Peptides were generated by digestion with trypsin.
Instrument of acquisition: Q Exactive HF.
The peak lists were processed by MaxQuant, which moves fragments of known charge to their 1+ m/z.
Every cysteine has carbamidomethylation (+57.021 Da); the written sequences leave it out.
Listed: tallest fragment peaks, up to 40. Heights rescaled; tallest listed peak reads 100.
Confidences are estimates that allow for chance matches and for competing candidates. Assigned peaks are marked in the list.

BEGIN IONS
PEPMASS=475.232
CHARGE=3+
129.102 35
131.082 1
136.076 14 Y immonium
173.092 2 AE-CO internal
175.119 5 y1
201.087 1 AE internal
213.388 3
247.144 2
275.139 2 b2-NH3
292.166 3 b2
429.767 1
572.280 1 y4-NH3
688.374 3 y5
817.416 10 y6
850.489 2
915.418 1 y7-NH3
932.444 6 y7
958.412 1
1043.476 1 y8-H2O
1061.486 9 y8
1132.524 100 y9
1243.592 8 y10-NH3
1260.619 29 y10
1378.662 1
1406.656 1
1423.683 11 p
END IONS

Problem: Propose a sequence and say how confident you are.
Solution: YKAEDEVQ(deam)RER 0.95